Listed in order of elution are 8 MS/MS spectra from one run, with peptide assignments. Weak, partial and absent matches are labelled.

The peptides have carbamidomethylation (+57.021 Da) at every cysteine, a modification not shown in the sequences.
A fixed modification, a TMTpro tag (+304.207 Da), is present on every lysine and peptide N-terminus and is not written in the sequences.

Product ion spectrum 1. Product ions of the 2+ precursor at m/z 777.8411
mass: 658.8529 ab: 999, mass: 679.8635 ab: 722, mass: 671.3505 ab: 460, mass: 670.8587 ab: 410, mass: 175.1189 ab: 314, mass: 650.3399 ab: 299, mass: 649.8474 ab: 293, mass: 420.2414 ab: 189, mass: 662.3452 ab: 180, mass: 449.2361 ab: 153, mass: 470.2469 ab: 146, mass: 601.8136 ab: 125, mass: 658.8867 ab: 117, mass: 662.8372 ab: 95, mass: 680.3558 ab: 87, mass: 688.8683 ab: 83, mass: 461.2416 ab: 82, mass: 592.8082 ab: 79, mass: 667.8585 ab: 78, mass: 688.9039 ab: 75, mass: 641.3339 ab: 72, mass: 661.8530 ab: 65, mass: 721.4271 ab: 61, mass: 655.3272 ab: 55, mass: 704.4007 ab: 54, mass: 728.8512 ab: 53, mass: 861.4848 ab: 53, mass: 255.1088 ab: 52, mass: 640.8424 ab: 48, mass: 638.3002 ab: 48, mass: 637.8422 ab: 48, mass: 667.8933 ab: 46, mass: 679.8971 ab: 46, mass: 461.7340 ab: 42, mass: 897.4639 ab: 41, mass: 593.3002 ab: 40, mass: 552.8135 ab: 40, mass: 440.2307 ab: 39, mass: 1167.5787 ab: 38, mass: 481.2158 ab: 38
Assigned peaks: 175.1189 [y1]; 420.2414 [b1]; 704.4007 [b3]; 728.8512 [precursor-H3PO4++]; 1167.5787 [b7-H3PO4]
Sequence: DQRS(ph)AS(ph)RDR, strong
Modifications: phosphorylation on S4 and phosphorylation on S6
Error: +0.2 ppm
Backbone bonds with an ion: 3 of 8

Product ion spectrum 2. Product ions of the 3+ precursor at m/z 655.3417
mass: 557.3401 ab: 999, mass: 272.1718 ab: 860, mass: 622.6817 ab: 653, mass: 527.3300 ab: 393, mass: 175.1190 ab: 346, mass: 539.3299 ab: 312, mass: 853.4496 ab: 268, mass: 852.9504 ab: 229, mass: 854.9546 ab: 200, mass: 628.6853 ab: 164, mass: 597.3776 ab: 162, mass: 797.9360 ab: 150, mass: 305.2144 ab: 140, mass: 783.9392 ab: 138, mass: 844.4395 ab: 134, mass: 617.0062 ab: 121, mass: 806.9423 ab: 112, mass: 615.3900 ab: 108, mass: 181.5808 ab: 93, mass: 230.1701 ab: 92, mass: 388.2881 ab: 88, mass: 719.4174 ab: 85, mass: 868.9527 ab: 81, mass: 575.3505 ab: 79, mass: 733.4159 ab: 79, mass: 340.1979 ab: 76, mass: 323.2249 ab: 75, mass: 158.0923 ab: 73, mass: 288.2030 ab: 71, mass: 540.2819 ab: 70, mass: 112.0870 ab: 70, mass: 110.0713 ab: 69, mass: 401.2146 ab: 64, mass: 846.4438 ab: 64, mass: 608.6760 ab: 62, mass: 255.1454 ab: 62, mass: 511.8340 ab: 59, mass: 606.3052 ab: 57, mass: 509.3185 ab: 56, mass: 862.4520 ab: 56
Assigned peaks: 112.0870 [Imm-R-NH3]; 158.0923 [y1-NH3]; 175.1190 [y1]; 255.1454 [y2-NH3]; 272.1718 [y2]; 305.2144 [tag ion]; 401.2146 [y3]; 511.8340 [b3++]; 622.6817 [precursor-H3PO4+++]; 733.4159 [b8-H3PO4++]; 797.9360 [b9-H3PO4++]
Sequence: RKEASS(ph)SEEPR, weak; alternatively RKEAS(ph)SSEEPR, very weak; alternatively RKEASSS(ph)EEPR, very weak

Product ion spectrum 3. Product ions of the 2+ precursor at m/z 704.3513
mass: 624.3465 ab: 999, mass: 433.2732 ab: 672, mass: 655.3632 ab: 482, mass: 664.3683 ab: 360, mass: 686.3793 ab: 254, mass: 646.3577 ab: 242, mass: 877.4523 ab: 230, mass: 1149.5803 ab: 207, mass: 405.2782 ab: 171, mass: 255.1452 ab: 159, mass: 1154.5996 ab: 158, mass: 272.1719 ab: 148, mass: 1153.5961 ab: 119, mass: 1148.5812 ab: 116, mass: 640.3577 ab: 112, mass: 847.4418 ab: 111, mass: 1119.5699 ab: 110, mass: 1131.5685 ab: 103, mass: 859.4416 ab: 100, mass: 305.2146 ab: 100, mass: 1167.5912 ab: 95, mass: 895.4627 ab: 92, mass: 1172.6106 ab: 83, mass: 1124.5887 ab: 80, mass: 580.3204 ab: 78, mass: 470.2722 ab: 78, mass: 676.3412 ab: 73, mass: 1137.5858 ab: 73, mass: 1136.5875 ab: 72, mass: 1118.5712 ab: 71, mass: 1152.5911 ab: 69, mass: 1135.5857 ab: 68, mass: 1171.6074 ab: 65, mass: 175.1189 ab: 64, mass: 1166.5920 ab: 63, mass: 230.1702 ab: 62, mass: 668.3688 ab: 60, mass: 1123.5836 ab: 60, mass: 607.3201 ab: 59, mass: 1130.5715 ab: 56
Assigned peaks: 175.1189 [y1]; 255.1452 [y2-NH3]; 272.1719 [y2]; 305.2146 [tag ion]; 405.2782 [a1]; 433.2732 [b1]; 470.2722 [y4]; 607.3201 [y6-NH3]; 624.3465 [y6]; 655.3632 [precursor-H3PO4++]; 686.3793 [b4-H3PO4]; 877.4523 [y9-H3PO4]
Sequence: QPSS(ph)PGPTPR, moderate; alternatively QPS(ph)SPGPTPR, very weak

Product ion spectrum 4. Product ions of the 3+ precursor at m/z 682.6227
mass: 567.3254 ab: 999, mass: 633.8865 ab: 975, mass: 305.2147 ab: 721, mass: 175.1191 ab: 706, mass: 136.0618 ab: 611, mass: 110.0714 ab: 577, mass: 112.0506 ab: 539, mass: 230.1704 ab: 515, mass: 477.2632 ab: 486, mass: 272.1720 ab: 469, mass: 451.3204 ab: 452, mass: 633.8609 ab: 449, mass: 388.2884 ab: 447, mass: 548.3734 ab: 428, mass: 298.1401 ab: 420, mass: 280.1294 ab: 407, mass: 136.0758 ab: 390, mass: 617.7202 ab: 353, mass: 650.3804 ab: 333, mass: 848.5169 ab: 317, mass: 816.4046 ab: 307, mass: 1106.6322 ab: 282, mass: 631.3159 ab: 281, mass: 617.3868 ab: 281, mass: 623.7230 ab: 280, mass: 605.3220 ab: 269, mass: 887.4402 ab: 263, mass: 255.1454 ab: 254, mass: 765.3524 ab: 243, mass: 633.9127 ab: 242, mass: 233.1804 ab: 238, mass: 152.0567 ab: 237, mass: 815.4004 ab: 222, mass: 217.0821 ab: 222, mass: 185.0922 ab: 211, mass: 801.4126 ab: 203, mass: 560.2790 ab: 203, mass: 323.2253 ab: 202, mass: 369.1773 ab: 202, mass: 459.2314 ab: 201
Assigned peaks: 110.0714 [Imm-H]; 136.0758 [Imm-Y]; 175.1191 [y1]; 255.1454 [y2-NH3]; 272.1720 [y2]; 305.2147 [tag ion]; 477.2632 [b2]; 567.3254 [y5]; 605.3220 [b3]; 765.3524 [b4]
Sequence: GDQCCYSHS(ph)PPTPR, weak; alternatively GDQCCYS(ph)HSPPTPR, very weak; alternatively GDQCCY(ph)SHSPPTPR, very weak

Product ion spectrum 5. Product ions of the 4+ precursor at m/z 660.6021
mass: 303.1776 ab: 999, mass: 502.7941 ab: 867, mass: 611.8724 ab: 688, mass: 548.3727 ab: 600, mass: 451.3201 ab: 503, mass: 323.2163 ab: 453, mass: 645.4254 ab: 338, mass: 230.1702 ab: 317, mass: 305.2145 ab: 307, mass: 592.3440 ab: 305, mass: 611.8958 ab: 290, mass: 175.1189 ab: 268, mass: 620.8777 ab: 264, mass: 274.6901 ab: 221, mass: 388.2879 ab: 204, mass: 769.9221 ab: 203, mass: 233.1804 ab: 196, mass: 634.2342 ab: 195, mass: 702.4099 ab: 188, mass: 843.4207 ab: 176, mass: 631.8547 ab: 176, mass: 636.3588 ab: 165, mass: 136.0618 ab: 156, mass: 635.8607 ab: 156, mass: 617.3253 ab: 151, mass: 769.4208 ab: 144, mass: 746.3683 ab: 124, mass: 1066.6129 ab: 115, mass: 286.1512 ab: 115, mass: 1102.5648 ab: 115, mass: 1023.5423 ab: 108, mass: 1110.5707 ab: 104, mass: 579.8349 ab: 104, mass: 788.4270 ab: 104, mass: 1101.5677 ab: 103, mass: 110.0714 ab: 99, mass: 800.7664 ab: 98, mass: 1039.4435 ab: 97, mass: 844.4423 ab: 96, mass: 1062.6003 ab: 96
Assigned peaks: 175.1189 [y1]; 286.1512 [y2-NH3]; 303.1776 [y2]; 305.2145 [tag ion]; 502.7941 [y6++]; 592.3440 [b5++]; 635.8607 [b6++]; 636.3588 [y9-H3PO4++]; 702.4099 [PGKD internal]; 769.4208 [b9-H3PO4++]; 769.9221 [b9-H3PO4++ 13C]; 1062.6003 [b12-H3PO4++]
Sequence: TKETDSPST(ph)PGKDQR, moderate; alternatively TKETDSPS(ph)TPGKDQR, very weak

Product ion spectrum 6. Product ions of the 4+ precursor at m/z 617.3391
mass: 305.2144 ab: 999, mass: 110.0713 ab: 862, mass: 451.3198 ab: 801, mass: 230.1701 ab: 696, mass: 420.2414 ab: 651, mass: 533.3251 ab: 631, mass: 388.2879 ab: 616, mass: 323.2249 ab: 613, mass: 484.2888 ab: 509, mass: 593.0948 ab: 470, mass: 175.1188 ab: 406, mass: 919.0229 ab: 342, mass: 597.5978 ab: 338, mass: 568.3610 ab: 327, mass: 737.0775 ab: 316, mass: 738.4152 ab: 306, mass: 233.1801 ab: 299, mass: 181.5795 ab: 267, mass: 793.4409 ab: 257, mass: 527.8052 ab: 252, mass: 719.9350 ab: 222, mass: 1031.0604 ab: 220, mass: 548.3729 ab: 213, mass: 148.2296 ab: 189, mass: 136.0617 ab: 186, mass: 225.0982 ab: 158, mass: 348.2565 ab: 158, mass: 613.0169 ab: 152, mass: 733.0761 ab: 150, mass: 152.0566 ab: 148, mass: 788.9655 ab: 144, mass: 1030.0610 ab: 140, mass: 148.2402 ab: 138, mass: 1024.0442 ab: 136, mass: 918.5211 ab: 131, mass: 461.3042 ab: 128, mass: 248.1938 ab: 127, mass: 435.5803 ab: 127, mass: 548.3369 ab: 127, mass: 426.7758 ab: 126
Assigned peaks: 110.0713 [Imm-H]; 175.1188 [y1]; 305.2144 [tag ion]; 420.2414 [b1]; 533.3251 [b2]; 719.9350 [y7-H3PO4++]; 793.4409 [b4]; 918.5211 [y10-H3PO4++]; 1024.0442 [y11++]
Sequence: DLPYHS(ph)NSEKKR, weak; alternatively DLPYHSNS(ph)EKKR, very weak

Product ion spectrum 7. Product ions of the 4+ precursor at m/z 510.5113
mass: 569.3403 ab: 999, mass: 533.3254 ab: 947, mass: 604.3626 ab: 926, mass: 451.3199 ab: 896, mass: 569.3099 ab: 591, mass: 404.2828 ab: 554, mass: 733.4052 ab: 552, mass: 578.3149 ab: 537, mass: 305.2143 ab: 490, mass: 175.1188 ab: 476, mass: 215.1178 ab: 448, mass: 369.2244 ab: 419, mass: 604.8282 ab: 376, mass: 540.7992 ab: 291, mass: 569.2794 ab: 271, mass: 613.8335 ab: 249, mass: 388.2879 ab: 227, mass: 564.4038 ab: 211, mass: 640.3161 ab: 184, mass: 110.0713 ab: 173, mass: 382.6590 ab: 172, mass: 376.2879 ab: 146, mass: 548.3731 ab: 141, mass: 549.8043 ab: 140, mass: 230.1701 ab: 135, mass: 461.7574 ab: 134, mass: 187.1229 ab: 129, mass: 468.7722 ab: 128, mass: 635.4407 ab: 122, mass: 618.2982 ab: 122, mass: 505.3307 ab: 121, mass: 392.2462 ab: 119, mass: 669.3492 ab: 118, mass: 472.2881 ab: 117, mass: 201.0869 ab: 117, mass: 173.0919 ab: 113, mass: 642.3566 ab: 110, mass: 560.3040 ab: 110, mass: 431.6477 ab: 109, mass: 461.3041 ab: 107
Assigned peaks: 173.0919 [EA-CO internal]; 175.1188 [y1]; 201.0869 [EA internal]; 305.2143 [tag ion]; 376.2879 [a1]; 404.2828 [b1]; 468.7722 [y9-H3PO4++]; 472.2881 [y4]; 505.3307 [a2]; 533.3254 [b2]; 540.7992 [y11-H3PO4++]; 569.3099 [y12-H3PO4++]; 569.3403 [y5]; 604.3626 [b3]; 604.8282 [y13-H3PO4++]; 618.2982 [y12++]; 669.3492 [y14-H3PO4++]; 733.4052 [b4]
Sequence: VEAEAGGSGART(ph)PPLSR, strong
Modifications: phosphorylation on T12
Error: -0.4 ppm
Backbone bonds with an ion: 8 of 16

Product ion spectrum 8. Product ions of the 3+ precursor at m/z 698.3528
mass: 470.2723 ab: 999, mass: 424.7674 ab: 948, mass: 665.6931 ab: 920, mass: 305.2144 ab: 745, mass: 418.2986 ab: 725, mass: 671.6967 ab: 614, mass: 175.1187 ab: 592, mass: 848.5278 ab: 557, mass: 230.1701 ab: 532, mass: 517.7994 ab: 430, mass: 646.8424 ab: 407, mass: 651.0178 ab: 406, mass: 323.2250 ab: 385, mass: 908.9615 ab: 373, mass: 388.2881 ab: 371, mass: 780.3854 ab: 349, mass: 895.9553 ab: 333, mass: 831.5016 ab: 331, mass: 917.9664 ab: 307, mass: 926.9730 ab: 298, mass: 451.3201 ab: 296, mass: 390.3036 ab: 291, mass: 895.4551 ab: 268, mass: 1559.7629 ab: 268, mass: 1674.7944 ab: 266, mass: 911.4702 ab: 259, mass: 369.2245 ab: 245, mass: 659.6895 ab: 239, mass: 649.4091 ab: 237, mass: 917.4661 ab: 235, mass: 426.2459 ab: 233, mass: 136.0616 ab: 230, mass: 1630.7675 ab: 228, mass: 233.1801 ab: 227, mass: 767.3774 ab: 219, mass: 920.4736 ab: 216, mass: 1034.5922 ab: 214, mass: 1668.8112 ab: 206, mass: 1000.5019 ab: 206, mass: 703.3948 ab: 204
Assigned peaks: 175.1187 [y1]; 305.2144 [tag ion]; 390.3036 [a1]; 418.2986 [b1]; 424.7674 [y5++]; 517.7994 [y7++]; 646.8424 [y9++]; 665.6931 [precursor-H3PO4+++]; 703.3948 [b4-H3PO4]; 831.5016 [y5-NH3]; 848.5278 [y5]; 1034.5922 [y7]
Sequence: LT(ph)SDEEGEPSGKR, weak; alternatively LTS(ph)DEEGEPSGKR, weak

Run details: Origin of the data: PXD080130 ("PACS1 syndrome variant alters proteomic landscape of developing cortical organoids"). Species sampled: Homo sapiens. Sample conditions: material: cortical organoids. The peptides result from digestion with trypsin. Mass spectrometer: Orbitrap Fusion Lumos. Fragmentation method: HCD.